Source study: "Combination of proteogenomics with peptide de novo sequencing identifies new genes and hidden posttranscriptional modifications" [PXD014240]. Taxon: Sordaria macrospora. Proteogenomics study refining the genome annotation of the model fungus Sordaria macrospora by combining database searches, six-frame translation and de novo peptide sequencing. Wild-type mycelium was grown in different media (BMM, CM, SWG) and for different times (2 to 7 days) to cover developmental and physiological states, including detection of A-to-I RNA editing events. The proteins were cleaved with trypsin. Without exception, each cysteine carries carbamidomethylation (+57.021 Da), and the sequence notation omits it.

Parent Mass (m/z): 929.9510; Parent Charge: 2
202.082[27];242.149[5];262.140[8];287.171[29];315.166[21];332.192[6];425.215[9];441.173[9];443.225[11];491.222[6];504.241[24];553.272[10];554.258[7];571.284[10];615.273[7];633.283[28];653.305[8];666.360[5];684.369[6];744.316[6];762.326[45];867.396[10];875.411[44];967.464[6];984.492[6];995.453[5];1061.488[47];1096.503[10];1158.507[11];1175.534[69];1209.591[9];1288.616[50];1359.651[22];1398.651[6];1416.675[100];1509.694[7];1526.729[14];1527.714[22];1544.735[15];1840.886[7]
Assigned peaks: {"202.082": "b3", "242.149": "LQ internal", "262.140": "y2", "287.171": "a4", "315.166": "b4", "425.215": "b5-H2O", "443.225": "b5", "504.241": "y4", "553.272": "b7-H2O", "554.258": "b7-NH3", "571.284": "b7", "615.273": "y5-H2O", "633.283": "y5", "666.360": "b8-H2O", "684.369": "b8", "744.316": "y6-H2O", "762.326": "y6", "875.411": "y7", "967.464": "b10-NH3", "984.492": "b10", "1061.488": "y8", "1158.507": "y9-NH3", "1175.534": "y9", "1209.591": "b12-NH3", "1288.616": "y10", "1359.651": "y11", "1416.675": "y12", "1526.729": "y13-H2O", "1527.714": "y13-NH3", "1544.735": "y13"}
Interpretation: SGGLQGALNWLEENQDK
Probability correct: 99%
Modifications: none
Formula: C79H123N23O29
Error: +0.9 ppm
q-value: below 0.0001
Protein: Uncharacterized protein (SMACR_05524, A0A8S8ZZB1)
Protein positions: 26-42
Protein's organism: Sordaria macrospora
Measured neutral mass: 1857.887 Da
Residues the ladder does not order: S1-G3, N14-Q15, D16-K17